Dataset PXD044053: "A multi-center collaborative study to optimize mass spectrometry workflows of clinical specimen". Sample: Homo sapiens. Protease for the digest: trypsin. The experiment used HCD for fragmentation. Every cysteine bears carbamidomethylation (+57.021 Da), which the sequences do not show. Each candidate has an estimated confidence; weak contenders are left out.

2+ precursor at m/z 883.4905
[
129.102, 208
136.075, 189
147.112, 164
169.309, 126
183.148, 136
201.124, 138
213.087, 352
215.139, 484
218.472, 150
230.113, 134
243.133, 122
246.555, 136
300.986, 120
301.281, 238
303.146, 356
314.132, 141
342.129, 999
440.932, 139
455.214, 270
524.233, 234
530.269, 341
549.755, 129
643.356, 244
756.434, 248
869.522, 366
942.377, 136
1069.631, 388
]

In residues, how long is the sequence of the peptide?
Peptide length = 16 residues.

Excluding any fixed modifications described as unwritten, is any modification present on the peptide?
Negative.

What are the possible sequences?
EIPDEISILLLGVAHF
Estimated confidence: almost certain, 99%
Also possible: none close

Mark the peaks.
342.129: internal-PDE, 215.139: a2, 1069.631: y10, 869.522: y8, 303.146: y2, 213.087: internal-PD, 530.269: y5, 455.214: b4, 756.434: y7, 643.356: y6, 201.124: internal-IS, 243.133: b2

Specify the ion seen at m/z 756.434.
Identity of m/z 756.434: y7 - the last 7 residues (LLGVAHF), charge 1+.

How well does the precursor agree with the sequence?
By calculation the m/z is 883.4904, which means an error of +0.1 ppm.

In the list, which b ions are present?
b2 and b4.

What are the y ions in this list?
y2, y5, y6, y7, y8 and y10.